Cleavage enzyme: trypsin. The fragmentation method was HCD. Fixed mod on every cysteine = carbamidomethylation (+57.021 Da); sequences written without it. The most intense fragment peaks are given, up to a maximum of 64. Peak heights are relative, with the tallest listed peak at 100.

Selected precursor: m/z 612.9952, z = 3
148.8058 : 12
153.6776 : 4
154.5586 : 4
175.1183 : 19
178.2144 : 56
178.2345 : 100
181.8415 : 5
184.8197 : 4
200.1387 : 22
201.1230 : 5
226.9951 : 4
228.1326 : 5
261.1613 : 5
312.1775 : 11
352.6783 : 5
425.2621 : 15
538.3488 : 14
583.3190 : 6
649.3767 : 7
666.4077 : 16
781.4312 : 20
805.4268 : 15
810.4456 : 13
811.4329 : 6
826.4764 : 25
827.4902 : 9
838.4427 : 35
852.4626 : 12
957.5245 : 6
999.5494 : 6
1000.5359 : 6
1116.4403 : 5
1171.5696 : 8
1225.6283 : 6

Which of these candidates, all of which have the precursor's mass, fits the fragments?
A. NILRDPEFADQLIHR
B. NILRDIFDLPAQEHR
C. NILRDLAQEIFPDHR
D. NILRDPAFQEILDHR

Candidate A: NILRDPEFADQLIHR.

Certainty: confident
Ions assigned: y1 175.1183; a2 200.1387; b2 228.1326; y4-NH3(2+) 261.1613; y2 312.1775; y3 425.2621; y4 538.3488; y5-NH3 649.3767; y5 666.4077; y6 781.4312; y13(2+) 805.4268; a7 810.4456; b7 838.4427; y7 852.4626; y8 999.5494; b10 1171.5696; y10 1225.6283